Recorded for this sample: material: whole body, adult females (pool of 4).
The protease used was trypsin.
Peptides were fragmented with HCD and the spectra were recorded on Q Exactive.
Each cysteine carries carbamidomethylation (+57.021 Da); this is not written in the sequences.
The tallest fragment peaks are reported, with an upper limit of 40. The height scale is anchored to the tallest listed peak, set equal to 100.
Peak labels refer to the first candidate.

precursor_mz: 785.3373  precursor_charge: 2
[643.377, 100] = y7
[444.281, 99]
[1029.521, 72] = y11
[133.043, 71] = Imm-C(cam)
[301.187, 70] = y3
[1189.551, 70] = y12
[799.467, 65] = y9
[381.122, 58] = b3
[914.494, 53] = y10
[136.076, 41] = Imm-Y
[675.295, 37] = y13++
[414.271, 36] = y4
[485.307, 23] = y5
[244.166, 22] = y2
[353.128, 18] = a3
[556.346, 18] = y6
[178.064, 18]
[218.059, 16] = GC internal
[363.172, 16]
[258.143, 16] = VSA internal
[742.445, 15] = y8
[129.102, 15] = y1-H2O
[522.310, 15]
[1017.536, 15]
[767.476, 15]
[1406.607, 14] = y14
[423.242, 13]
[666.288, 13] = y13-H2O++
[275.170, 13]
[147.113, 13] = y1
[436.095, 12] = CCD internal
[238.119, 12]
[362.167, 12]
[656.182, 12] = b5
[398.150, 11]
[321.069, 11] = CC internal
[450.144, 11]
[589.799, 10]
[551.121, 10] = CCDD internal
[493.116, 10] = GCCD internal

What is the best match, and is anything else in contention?
YGCCDDGVSAALGPK - almost certain, 99%

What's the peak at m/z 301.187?
The annotation at m/z 301.187 is y3, which stands for the last 3 residues (GPK), charge 1+.

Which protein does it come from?
Papilin (PSYICH_LOCUS11658, A0A9P0D704), residues 1330 to 1344.

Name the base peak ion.
You are looking at y7 at m/z 643.377, which corresponds to the last 7 residues (SAALGPK), charge 1+.

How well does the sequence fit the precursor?
Error in ppm: +0.1 (calculated m/z 785.3372).